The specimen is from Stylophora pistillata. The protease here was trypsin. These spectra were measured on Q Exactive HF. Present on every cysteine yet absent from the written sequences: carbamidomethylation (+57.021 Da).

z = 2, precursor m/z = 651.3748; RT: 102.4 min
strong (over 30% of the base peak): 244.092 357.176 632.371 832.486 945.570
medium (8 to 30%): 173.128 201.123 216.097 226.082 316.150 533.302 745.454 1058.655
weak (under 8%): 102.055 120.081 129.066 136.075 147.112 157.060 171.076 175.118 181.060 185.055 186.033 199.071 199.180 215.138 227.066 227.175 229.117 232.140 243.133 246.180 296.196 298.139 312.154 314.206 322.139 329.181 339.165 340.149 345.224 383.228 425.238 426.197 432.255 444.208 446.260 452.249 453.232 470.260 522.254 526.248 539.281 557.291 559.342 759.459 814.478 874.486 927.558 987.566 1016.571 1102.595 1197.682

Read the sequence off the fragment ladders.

A precursor at m/z 651.3748 with charge 2+ means a neutral mass of 1300.735 Da.

Stepping through the y ions from the C-terminus, beginning from water plus a proton (19.018):
y1 175.118: +156.100 = R
y2 232.140: +57.022 = G
y3 345.224: +113.084 = L/I
y4 432.255: +87.031 = S
y5 533.302: +101.047 = T
y6 632.371: +99.069 = V
y7 745.454: +113.083 = L/I
y8 832.486: +87.032 = S
y9 945.570: +113.084 = L/I
y10 1058.655: +113.085 = L/I
Whole peptide (MH+) minus the last y ion: 243.09 = possibly D + Q, or E + N, or G + W (order not shown)

b series, reading in from the N-terminus, initial value a proton (1.007):
b2 244.092: +243.085 = possibly D + Q, or E + N, or G + W (order not shown)
b3 357.176: +113.084 = L/I
b4 470.260: +113.084 = L/I
b5 557.291: +87.031 = S

Reading, N- to C-terminus: [243.085]LLSLVTSLGR (unresolved stretches are given as masses). Mass does not tell L from I, so L stands for either.

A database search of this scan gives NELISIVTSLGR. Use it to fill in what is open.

- NE: calculated 243.086, observed 243.085
Total: 1300.735 Da calculated, 1300.735 Da from the precursor.

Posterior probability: 99%
Annotated peaks:
y8: 832.486
b3: 357.176
b2: 244.092
y9: 945.570
y6: 632.371
y10: 1058.655
a2: 216.097
y5: 533.302
y7: 745.454
b2-H2O: 226.082
a3: 329.181
y4: 432.255
b3-NH3: 340.149
y1: 175.118
b3-H2O: 339.165
int. LI-CO: 199.180
b5-H2O: 539.281
b4: 470.260
y2: 232.140
Imm-E: 102.055
y8-H2O: 814.478
int. LI: 227.175
y3: 345.224
int. LIS: 314.206
int. LIS-H2O: 296.196
y9-H2O: 927.558
b5: 557.291
b2-NH3: 227.066
int. EL-CO: 215.138
int. EL: 243.133
b4-H2O: 452.249
b4-NH3: 453.232
Probable second peptide in the scan: SLDLDSIIAEVK (2+, m/z 651.86): y1 147.112, b2 201.123, y2 246.180, b3 316.150, y4 446.260, y5 559.342, y7 759.459, y8 874.486, y9 987.566, y10 1102.595